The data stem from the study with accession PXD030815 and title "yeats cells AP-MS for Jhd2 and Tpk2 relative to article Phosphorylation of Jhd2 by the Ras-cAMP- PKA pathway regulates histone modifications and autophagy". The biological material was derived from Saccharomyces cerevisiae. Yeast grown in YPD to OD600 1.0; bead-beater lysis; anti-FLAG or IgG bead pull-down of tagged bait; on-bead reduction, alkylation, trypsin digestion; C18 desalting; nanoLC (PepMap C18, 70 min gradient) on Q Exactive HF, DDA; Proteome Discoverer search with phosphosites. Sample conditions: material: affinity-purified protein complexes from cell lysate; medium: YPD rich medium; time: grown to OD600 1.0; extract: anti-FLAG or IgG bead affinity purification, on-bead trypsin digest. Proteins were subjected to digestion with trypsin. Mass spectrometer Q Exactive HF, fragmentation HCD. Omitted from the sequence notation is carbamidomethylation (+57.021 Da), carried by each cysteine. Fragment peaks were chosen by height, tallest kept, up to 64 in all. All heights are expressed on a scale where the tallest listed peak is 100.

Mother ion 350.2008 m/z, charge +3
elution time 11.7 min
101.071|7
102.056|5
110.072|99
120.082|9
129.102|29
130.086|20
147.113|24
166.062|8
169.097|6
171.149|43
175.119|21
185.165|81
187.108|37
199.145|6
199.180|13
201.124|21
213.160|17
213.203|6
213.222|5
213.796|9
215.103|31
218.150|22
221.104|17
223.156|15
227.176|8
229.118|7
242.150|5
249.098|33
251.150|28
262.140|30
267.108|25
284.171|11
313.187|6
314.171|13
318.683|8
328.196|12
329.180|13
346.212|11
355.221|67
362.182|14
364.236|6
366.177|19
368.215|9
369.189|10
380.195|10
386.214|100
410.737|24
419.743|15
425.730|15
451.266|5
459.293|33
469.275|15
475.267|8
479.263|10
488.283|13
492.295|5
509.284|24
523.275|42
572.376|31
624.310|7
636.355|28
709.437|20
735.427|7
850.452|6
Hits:
1. VVDVLHPNR [0.99]
Formula: C46H77N15O13; Matched intensity: 34%; Protein match: Small ribosomal subunit protein eS24A (RPS24A, P0CX31); Protein positions: 24-32; Organism: Saccharomyces cerevisiae; Measured neutral mass: 1047.581 Da
Interpreted peaks: 175.119 (y1+), 386.214 (y3+), 523.275 (y4+), 262.140 (y4++), 636.355 (y5+), 318.683 (y5++), 735.427 (y6+), 368.215 (y6++), 850.452 (y7+), 425.730 (y7++), 475.267 (y8++), 199.145 (b2+), 314.171 (b3+), 369.189 (y3-NH3+), 171.149 (a2+), 110.072 (H immonium)